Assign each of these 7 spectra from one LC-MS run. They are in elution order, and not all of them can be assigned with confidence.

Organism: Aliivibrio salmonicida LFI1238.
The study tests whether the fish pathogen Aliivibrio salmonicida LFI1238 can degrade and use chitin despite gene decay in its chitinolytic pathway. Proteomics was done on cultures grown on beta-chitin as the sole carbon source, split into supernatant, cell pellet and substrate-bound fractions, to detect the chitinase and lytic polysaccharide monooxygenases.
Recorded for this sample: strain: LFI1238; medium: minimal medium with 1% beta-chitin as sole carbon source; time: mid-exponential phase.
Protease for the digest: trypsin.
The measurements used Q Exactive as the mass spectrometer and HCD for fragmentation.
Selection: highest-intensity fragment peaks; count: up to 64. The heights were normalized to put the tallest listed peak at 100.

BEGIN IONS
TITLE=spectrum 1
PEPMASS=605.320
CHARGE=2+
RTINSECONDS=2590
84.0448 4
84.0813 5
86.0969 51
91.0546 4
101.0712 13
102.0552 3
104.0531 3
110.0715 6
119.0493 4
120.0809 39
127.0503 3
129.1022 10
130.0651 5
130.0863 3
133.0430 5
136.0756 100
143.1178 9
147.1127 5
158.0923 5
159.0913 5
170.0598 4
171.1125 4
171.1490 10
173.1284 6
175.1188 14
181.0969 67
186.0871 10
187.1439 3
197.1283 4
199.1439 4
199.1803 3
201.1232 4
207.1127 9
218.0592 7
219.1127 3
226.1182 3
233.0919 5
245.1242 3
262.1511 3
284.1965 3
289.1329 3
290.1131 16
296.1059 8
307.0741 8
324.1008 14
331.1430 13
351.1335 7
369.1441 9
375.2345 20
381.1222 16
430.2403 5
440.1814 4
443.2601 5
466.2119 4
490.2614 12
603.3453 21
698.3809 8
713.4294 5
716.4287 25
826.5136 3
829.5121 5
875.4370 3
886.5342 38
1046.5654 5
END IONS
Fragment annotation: 175.1188 is y1 +R, 262.1511 is y2 +S, 375.2345 is y3 +L, 490.2614 is y4 +D, 603.3453 is y5 +L, 716.4287 is y6 +L, 829.5121 is y7 +L, 886.5342 is y8 +G, 1046.5654 is y9 +C[Carbamidomethyl], 324.1008 is b2 +YC[Carbamidomethyl], 381.1222 is b3 +G, 158.0923 is y1-NH3, 245.1242 is y2-NH3, 296.1059 is a2, 143.1178 is int. GL-CO, 171.1125 is int. GL, 173.1284 is int. LS-CO, 201.1232 is int. LS, 218.0592 is int. C[Carbamidomethyl]G, 284.1965 is int. GLL, 331.1430 is int. C[Carbamidomethyl]GL, 86.0969 is immonium L/I, 133.0430 is immonium C(cam), 136.0756 is immonium Y
Proposed peptide: YC[Carbamidomethyl]GLLLDLSR 99%
Matched intensity: 55%; Bond coverage: 9 of 9; Taxon: Aliivibrio salmonicida; Measured neutral mass: 1208.625 Da

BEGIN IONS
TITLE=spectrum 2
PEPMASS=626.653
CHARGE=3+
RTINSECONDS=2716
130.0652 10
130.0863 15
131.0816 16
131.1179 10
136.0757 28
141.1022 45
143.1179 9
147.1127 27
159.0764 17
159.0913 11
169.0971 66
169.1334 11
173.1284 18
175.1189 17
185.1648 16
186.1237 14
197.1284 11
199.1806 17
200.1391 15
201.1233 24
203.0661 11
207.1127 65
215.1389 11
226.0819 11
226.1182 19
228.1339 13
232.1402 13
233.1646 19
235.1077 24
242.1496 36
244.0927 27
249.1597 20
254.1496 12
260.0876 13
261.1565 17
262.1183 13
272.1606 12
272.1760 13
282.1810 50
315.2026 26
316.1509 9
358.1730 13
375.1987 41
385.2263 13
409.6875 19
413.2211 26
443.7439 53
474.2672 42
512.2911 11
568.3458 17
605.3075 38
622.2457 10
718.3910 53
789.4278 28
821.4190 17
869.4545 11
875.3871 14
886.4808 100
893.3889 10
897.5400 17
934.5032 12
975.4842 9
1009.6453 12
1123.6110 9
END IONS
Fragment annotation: 147.1127 is y1 +K, 261.1565 is y2 +N, 131.0816 is y2^2+, 375.1987 is y3 +N, 474.2672 is y4 +V, 605.3075 is y5 +M, 718.3910 is y6 +L, 789.4278 is y7 +A, 886.4808 is y8 +P, 443.7439 is y8^2+, 235.1077 is b2 +SF, 622.2457 is b6, 130.0863 is y1-NH3, 358.1730 is y3-NH3, 869.4545 is y8-NH3, 875.3871 is b9-H2O, 207.1127 is a2, 141.1022 is int. PA-CO, 159.0764 is int. TG, 169.0971 is int. PA, 169.1334 is int. VP-CO, 197.1284 is int. VP, 203.0661 is int. DS, 215.1389 is int. LT, 244.0927 is int. QD, 254.1496 is int. GVP, 260.0876 is int. DSG, 272.1606 is int. GLT, 282.1810 is int. PAL, 413.2211 is int. PALM, 512.2911 is int. PALMV
Proposed peptide: SFQDSGLTGVPALMVNNK 99%
Matched intensity: 63%; Bond coverage: 10 of 17; Taxon: Aliivibrio salmonicida; Measured neutral mass: 1876.937 Da

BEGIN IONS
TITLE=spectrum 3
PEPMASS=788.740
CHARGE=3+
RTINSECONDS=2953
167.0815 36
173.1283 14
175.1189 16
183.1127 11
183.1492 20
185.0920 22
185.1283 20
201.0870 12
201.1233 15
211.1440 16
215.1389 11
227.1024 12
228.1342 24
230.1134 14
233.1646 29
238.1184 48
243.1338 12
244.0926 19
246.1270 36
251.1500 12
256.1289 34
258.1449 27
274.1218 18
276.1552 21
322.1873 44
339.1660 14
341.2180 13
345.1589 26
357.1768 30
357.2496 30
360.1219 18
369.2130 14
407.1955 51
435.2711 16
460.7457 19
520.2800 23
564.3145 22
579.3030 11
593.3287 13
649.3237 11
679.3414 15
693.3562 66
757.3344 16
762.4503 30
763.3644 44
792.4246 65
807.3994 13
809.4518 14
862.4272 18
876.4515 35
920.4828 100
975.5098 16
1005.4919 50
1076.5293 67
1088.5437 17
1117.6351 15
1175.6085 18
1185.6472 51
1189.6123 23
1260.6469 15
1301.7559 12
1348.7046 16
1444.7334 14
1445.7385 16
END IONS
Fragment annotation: 276.1552 is y2 +EK, 407.1955 is y3 +M, 520.2800 is y4 +I, 649.3237 is y5 +E, 763.3644 is y6 +N, 876.4515 is y7 +L, 1005.4919 is y8 +E, 1076.5293 is y9 +A, 1189.6123 is y10 +L, 1260.6469 is y11 +A, 1444.7334 is y13 +PS, 185.1283 is b2 +IA, 322.1873 is b3 +H, 435.2711 is b4 +L, 564.3145 is b5 +E, 693.3562 is b6 +E, 792.4246 is b7 +V, 920.4828 is b8 +Q, 460.7457 is b8^2+, 1175.6085 is b11 +PSA, 258.1449 is y2-H2O, 579.3030 is b11-H2O^2+, 167.0815 is int. PS-H2O, 185.0920 is int. PS, 201.0870 is int. AE, 215.1389 is int. LE-CO, 228.1342 is int. VQ, 238.1184 is int. PSA-H2O, 243.1338 is int. LE, 244.0926 is int. NE, 251.1500 is int. HL, 256.1289 is int. PSA, 339.1660 is int. EVQ-H2O, 357.1768 is int. EVQ, 369.2130 is int. PSAL, 1445.7385 is y13 M+1
Proposed peptide: IAHLEEVQPSALAELNEIMEK 99%
Matched intensity: 67%; Bond coverage: 17 of 20; Taxon: Aliivibrio salmonicida; Measured neutral mass: 2363.198 Da

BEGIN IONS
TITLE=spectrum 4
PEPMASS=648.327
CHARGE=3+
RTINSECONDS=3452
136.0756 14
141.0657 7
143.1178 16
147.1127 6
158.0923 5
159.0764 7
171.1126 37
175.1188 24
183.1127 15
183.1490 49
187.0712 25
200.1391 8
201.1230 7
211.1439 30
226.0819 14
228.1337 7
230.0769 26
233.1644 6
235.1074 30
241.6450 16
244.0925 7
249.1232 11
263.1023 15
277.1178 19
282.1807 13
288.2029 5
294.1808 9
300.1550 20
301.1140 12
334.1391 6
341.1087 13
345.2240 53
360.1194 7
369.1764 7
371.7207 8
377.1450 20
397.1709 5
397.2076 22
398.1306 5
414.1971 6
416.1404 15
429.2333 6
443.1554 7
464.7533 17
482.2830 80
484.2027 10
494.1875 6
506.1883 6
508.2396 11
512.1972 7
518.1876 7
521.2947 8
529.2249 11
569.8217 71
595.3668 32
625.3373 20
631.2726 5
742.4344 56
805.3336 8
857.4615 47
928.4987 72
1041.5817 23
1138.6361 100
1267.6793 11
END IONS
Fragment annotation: 175.1188 is y1 +R, 288.2029 is y2 +L, 345.2240 is y3 +G, 482.2830 is y4 +H, 241.6450 is y4^2+, 595.3668 is y5 +I, 742.4344 is y6 +F, 371.7207 is y6^2+, 857.4615 is y7 +D, 429.2333 is y7^2+, 928.4987 is y8 +A, 464.7533 is y8^2+, 1041.5817 is y9 +L, 521.2947 is y9^2+, 1138.6361 is y10 +P, 569.8217 is y10^2+, 1267.6793 is y11 +E, 171.1126 is b2 +LG, 300.1550 is b3 +E, 414.1971 is b4 +N, 529.2249 is b5 +D, 805.3336 is b7 +FE, 158.0923 is y1-NH3, 625.3373 is y11-H2O^2+, 397.1709 is b4-NH3, 512.1972 is b5-NH3, 143.1178 is a2, 159.0764 is int. GE-CO, 183.1490 is int. PL-CO, 187.0712 is int. GE, 211.1439 is int. PL, 226.0819 is int. EN-H2O, 230.0769 is int. ND, 235.1074 is int. DF-CO, 244.0925 is int. EN, 249.1232 is int. FE-CO, 263.1023 is int. DF, 277.1178 is int. FE, 282.1807 is int. PLA, 301.1140 is int. GEN, 334.1391 is int. ADF, 377.1450 is int. NDF, 397.2076 is int. PLAD, 416.1404 is int. GEND, 506.1883 is int. ENDF
Proposed peptide: LGENDFEPLADFIHGLR 99%
Matched intensity: 87%; Bond coverage: 15 of 16; Taxon: Aliivibrio salmonicida; Measured neutral mass: 1941.959 Da

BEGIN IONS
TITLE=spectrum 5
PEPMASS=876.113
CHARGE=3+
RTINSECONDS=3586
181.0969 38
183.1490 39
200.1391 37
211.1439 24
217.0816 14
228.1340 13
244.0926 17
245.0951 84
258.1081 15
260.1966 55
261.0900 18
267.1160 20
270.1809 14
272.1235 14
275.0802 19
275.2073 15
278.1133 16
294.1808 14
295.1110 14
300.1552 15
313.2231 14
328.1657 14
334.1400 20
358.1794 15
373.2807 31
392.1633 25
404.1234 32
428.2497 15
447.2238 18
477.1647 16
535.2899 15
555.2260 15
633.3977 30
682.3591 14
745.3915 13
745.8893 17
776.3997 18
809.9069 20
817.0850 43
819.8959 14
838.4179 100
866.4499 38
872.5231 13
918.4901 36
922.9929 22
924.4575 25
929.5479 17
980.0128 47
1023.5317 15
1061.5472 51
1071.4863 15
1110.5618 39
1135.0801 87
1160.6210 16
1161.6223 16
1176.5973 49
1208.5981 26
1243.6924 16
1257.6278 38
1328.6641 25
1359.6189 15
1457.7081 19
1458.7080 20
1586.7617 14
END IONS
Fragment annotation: 260.1966 is y2 +IK, 373.2807 is y3 +L, 776.3997 is y6 +C[Carbamidomethyl]NE, 745.3915 is y12^2+, 809.9069 is y13^2+ +E, 866.4499 is y14^2+ +L, 922.9929 is y15^2+ +L, 980.0128 is y16^2+ +N, 1061.5472 is y17^2+ +Y, 1135.0801 is y18^2+ +F, 1208.5981 is y19^2+ +M[Oxidation], 838.4179 is y20^3+ +P, 211.1439 is b2 +LP, 358.1794 is b3 +M[Oxidation], 819.8959 is b13^2+, 1176.5973 is y19-CH4SO^2+, 294.1808 is b3-CH4SO, 183.1490 is a2, 392.1633 is int. PM[Oxidation]F, 404.1234 is int. C[Carbamidomethyl]NE, 555.2260 is int. PM[Oxidation]FY, 745.8893 is y12^2+ M+1
Proposed peptide: LPM[Oxidation]FYNLLESERELVC[Carbamidomethyl]NELIK 99%
Matched intensity: 46%; Bond coverage: 13 of 20; Taxon: Aliivibrio salmonicida; Measured neutral mass: 2625.317 Da

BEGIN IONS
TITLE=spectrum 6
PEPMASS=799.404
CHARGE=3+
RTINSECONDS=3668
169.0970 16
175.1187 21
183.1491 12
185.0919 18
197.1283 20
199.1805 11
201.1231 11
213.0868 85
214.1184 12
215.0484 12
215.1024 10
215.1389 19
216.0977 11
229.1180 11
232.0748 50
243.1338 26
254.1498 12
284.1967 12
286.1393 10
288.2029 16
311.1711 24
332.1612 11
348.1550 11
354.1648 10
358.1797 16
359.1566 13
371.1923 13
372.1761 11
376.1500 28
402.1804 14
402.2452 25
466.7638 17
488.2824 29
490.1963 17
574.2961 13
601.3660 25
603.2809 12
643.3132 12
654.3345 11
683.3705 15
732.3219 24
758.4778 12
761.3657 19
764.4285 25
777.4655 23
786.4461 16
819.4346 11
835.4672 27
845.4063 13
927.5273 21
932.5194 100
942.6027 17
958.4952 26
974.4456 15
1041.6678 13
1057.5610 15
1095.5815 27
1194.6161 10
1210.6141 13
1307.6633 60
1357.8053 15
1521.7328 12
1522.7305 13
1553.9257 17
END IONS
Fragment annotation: 175.1187 is y1 +R, 288.2029 is y2 +L, 927.5273 is y8
Proposed peptide: FTGEVLPMVSTFC[Carbamidomethyl]PQDSIVLR 60%
Measured neutral mass: 2395.190 Da

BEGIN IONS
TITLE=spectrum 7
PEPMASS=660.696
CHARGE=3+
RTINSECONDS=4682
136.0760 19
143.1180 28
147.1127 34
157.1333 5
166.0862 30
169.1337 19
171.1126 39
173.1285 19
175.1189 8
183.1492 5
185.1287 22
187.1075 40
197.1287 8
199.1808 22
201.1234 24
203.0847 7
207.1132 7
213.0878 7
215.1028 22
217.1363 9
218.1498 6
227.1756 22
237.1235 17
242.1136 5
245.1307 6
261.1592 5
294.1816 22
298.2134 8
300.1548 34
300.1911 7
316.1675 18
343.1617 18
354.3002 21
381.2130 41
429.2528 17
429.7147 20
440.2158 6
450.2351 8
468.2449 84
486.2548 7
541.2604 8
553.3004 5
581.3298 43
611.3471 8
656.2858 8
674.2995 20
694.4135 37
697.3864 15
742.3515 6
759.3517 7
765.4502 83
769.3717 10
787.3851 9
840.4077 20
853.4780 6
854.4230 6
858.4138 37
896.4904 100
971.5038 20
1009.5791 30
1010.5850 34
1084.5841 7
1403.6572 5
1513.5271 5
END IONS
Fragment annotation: 147.1127 is y1 +K, 294.1816 is y2 +F, 381.2130 is y3 +S, 468.2449 is y4 +S, 581.3298 is y5 +L, 694.4135 is y6 +L, 765.4502 is y7 +A, 896.4904 is y8 +M, 1009.5791 is y9 +I, 171.1126 is b2 +VA, 300.1548 is b3 +E, 674.2995 is b7, 787.3851 is b8 +L, 858.4138 is b9 +A, 971.5038 is b10 +L, 1084.5841 is b11 +I, 450.2351 is y4-H2O, 541.2604 is b6-H2O, 656.2858 is b7-H2O, 769.3717 is b8-H2O, 840.4077 is b9-H2O, 143.1180 is a2, 157.1333 is int. LA-CO, 173.1285 is int. LS-CO, 185.1287 is int. LA, 199.1808 is int. LI-CO, 201.1234 is int. LS, 203.0847 is int. MA, 217.1363 is int. IM-CO, 227.1756 is int. LI, 245.1307 is int. IM, 298.2134 is int. LAL, 316.1675 is int. IMA, 429.2528 is int. ALIM, 1010.5850 is y9 M+1
Proposed peptide: VAETSADLALIMALLSSFK 99%
Matched intensity: 73%; Bond coverage: 14 of 18; Taxon: Aliivibrio salmonicida; Measured neutral mass: 1979.066 Da